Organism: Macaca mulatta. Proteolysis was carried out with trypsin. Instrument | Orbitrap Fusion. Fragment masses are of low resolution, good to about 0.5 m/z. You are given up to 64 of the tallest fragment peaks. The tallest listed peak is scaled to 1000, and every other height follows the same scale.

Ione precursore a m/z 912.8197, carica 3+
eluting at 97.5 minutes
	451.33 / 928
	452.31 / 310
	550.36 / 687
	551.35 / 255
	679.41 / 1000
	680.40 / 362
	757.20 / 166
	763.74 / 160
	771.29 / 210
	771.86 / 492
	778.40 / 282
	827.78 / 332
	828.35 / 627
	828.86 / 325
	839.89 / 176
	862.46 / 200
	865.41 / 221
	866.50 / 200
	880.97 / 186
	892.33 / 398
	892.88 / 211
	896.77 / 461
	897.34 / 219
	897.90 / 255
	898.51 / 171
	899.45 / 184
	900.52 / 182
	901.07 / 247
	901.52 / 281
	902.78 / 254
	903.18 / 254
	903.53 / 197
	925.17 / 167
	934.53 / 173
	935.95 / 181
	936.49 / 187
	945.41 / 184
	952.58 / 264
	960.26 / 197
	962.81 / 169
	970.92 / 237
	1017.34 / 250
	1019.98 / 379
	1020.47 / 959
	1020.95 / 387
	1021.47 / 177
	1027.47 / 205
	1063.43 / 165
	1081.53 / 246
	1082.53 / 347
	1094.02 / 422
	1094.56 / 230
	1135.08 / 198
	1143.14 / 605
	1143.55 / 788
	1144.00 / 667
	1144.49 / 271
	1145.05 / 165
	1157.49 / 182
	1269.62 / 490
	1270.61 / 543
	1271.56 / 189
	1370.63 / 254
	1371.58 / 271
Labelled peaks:
451.33	y1
550.36	y2
679.41	y3
778.40	y4
865.41	y5
952.58	y6
1081.53	y7
757.20	b3
1157.49	b7
1270.61	b8
1371.58	b9
771.86	b12^2+
828.35	b13^2+
892.88	b14^2+
936.49	b15^2+
1094.02	b18^2+
1143.55	b19^2+
934.53	y6-18
897.34	b5-18
970.92	b16-18^2+
1020.47	b17-18^2+
452.31	y1 iso1
551.35	y2 iso1
680.40	y3 iso1
1271.56	b8 iso1
ID: [TMTpro]-C[Carbamidomethyl]YQ[Deamidated]GTLEITGGGIESSVEVK[TMTpro], 0.80; or [TMTpro]-C[Carbamidomethyl]YQGTLEITGGGIESSVEVK[TMTpro] via the M+1 peak, 0.10